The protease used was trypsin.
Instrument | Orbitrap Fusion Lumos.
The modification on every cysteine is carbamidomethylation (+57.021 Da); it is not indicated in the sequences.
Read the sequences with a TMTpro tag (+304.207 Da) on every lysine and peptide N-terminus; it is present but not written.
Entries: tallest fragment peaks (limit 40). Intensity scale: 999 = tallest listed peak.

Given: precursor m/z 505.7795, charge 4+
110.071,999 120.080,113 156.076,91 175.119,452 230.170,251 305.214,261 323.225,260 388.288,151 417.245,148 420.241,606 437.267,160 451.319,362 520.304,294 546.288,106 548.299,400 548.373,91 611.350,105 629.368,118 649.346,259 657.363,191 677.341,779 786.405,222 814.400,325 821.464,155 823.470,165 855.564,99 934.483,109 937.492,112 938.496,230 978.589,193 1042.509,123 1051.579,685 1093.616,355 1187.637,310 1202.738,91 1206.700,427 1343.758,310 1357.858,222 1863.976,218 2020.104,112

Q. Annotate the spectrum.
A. 110.071 [imm. H], 175.119 [y1], 305.214 [tag ion], 417.245 [y3], 420.241 [b1], 520.304 [a2], 546.288 [y4], 548.299 [b2], 649.346 [a3], 677.341 [b3], 786.405 [a4], 814.400 [b4], 978.589 [y5], 1042.509 [b6], 1093.616 [y6], 1206.700 [y7], 1343.758 [y8], 2020.104 [prec]

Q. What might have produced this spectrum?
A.
  DQEHLDKEIER 99%

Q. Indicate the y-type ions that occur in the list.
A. y1, y3, y4, y5, y6, y7 and y8.

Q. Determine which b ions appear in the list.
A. b1, b2, b3, b4 and b6.